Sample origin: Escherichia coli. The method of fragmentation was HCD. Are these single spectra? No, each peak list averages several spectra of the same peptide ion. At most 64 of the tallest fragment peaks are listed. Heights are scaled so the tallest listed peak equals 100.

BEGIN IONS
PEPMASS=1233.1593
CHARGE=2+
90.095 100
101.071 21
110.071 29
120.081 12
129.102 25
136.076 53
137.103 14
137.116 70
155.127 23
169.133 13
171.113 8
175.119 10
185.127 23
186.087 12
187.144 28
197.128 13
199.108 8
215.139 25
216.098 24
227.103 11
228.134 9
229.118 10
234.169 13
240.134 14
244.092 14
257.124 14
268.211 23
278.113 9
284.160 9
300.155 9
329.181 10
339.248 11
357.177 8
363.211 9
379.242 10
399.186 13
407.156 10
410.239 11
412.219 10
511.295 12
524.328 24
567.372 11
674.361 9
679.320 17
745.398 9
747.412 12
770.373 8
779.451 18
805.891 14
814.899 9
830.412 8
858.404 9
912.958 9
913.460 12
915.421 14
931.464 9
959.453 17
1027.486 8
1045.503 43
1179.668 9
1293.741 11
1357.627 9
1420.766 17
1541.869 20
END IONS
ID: APR[+10.0083]EEQHTPVSDISALTVGQALK[+8.0142]
P(correct): 0.90
PTMs: a heavy SILAC label on R3 and a heavy SILAC label on K23
Monoisotopic mass: 2464.3041 Da
Share of listed intensity explained: 33%
Cleavages seen: 8 of 22
Protein match: RNA chaperone ProQ (proQ, P45577)
Protein positions: 171-193
Species: Escherichia coli
Ions assigned:
imm. Q	101.071
imm. H	110.071
y1-H2O	137.116
y1	155.127
int. GQA	257.124
y2	268.211
int. PVS	284.160
y3	339.248
int. PVSD	399.186
y5	524.328
b12++	679.320
b14-H2O++	770.373
b15-H2O++	805.891
b15++	814.899
a7	830.412
b7	858.404
b17-H2O++	912.958
b17-H2O++ isotope	913.460
a8	931.464
b8	959.453
b12	1357.627